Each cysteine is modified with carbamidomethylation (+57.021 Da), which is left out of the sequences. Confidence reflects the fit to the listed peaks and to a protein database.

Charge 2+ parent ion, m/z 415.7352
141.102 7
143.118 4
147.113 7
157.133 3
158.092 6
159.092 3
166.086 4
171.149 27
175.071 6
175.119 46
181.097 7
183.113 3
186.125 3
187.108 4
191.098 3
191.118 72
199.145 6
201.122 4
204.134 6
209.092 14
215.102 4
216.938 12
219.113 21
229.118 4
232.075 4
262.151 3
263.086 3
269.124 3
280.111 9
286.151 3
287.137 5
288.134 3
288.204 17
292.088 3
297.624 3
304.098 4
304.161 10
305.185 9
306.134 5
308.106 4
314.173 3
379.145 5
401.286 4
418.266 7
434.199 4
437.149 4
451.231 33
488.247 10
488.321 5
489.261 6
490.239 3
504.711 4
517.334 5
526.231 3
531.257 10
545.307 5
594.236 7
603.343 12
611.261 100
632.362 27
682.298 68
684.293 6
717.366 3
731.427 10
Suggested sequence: LDLPSGTK (70%); alternatively another sequence or form (30%)
What each peak is:
147.113 y1+
201.122 a2+
229.118 b2+
305.185 y3+
489.261 y5+
717.366 y7+

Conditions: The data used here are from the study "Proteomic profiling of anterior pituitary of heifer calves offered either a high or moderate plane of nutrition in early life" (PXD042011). Biological source: Bos taurus. The protein sample was treated with trypsin for digestion. Instrument: Q Exactive HF (fragmentation by HCD).